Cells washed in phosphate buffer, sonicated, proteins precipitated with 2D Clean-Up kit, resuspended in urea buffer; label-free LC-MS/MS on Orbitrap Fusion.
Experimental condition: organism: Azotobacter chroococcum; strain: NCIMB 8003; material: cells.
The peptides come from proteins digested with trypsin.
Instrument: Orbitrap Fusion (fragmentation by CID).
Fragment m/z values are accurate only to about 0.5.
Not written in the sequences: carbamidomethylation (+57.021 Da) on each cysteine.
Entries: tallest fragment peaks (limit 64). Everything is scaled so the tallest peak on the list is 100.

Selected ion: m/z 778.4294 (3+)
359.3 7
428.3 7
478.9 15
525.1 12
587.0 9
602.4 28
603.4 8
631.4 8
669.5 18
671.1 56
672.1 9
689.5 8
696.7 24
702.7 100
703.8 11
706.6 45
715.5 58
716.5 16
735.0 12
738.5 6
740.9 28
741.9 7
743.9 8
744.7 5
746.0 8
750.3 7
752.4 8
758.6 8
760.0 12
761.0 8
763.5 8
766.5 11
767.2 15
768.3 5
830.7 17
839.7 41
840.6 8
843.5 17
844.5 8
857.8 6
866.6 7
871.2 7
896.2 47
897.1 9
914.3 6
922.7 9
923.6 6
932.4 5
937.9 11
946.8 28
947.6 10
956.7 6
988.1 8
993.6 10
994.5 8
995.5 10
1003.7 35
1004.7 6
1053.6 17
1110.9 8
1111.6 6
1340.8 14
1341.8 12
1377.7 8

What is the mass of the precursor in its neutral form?
Subtract 1.00728 from the m/z and multiply the result by 3: 2332.266 Da.

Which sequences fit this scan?
IDVNTLEHAPASELKLNEIAR
Conf.: 0.99

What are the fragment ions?
  359.3 y3 +IAR
  602.4 y5 +NE
  715.5 y6 +L
  843.5 y7 +K
  956.7 y8 +L
  478.9 y8^2
  587.0 y10^2 +SE
  1340.8 y12 +PA
  671.1 y12^2
  706.6 y13^2 +A
  839.7 y15^2 +EH
  896.2 y16^2 +L
  946.8 y17^2 +T
  1003.7 y18^2 +N
  669.5 y18^3
  702.7 y19^3 +V
  1110.9 y20^2 +D
  740.9 y20^3
  922.7 b8
  993.6 b9 +A
  1377.7 b13
  689.5 b13^2
  746.0 b14^2 +L
  866.6 b16^2 +KL
  988.1 b18^2 +NE
  830.7 y15-H2O^2
  603.4 y5 isotope
  716.5 y6 isotope
  844.5 y7 isotope
  994.5 b9 isotope
  1341.8 y12 isotope

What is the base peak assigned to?
The signal at m/z 702.7 corresponds to y19^3, namely the last 19 residues (VNTLEHAPASELKLNEIAR), charge 3+.